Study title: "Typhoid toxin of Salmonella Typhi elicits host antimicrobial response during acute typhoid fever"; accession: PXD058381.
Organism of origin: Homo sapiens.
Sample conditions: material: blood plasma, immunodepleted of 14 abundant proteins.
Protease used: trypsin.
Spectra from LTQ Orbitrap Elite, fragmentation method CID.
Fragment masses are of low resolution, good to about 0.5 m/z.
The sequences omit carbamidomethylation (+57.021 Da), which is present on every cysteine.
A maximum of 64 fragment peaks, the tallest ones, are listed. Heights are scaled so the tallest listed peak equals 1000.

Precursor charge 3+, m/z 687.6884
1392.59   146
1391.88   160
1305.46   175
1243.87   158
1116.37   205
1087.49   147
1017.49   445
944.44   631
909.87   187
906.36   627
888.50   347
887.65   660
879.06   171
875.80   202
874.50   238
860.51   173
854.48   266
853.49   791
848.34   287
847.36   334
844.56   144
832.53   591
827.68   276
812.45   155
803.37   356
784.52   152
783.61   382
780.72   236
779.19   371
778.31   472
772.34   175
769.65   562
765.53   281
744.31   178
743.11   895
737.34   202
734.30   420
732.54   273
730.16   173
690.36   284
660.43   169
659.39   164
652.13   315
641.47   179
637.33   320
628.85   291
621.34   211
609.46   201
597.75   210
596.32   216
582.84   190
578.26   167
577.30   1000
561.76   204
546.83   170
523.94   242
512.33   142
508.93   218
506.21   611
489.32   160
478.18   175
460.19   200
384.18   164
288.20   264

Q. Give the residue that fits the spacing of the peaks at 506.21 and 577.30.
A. That is a gap of 71.09, so it matches alanine (A) (residue mass 71.04).

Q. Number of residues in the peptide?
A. Its length is 17 residues.

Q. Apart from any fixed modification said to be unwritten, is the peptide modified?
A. The answer is yes: dioxidation on W15.

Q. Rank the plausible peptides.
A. NKPGVYTDVAYYLAW(diox)IR (prob. 0.90)

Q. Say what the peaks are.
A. y2 288.20 | b5-H2O 478.18 | y3-NH3 489.32 | y3 506.21 | y7++ 508.93 | y4 577.30 | y4 isotope 578.26 | b6 659.39 | y5 690.36 | b13++ 743.11 | b14++ 778.31 | y12++ 783.61 | y6 853.49 | y6 isotope 854.48 | b15++ 887.65 | y15++ 909.87 | b16++ 944.44 | y8 1087.49

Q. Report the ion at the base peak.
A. That's y4 at m/z 577.30, in other words the last 4 residues (AWIR), charge 1+.

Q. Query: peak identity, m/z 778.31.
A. Assignment for m/z 778.31: b14++, i.e. the first 14 residues (NKPGVYTDVAYYLA), charge 2+.

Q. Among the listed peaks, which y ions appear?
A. y2, y3, y4, y5, y6, y7, y8, y12 and y15.

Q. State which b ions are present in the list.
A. b6, b13, b14, b15 and b16.